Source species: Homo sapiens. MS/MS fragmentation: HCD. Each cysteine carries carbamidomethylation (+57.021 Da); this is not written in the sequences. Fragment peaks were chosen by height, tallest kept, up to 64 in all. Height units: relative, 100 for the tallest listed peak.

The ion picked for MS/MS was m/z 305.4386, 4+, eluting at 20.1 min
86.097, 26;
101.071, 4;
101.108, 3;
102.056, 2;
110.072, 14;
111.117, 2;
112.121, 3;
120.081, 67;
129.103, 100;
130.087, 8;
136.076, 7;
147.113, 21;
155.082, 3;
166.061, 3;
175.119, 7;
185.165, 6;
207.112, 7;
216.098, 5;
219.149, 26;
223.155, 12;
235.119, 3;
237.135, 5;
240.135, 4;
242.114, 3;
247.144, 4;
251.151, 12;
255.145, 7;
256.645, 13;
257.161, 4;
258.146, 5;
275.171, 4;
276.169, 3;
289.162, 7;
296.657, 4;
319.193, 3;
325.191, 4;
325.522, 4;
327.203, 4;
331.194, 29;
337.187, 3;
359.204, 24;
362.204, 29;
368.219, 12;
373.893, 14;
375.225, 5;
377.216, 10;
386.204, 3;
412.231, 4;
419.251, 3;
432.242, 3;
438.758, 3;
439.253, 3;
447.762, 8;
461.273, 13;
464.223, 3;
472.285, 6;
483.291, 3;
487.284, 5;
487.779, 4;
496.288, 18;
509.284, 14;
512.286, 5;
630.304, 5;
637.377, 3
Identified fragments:
* 147.11 = y1
* 275.17 = y2
* 412.23 = y3
* 509.28 = y4
* 255.15 = y4 2+
* 637.38 = y5
* 319.19 = y5 2+
* 419.25 = y7 2+
* 447.76 = y8 2+
* 496.29 = y9 2+
* 331.19 = y9 3+
* 373.89 = y10 3+
* 129.10 = y1-H2O
* 130.09 = y1-NH3
* 257.16 = y2-H2O
* 258.15 = y2-NH3
* 438.76 = y8-H2O 2+
* 439.25 = y8-NH3 2+
* 487.28 = y9-H2O 2+
* 487.78 = y9-NH3 2+
* 242.11 = internal PGS
* 483.29 = internal PGSIK
* 86.10 = L/I immonium
* 101.07 = Q immonium
* 101.11 = K immonium
* 110.07 = H immonium
Putative peptide: VKPGSIKPHQK
Certainty: firm, 99%
PTMs: none; Molecular formula: C55H95N17O14; Calculated mass: 1217.7244 Da; Precursor error: +0.7 ppm; Cleavages seen: 9 of 10; Organism: Homo sapiens; Residues the ladder does not order: S5-I6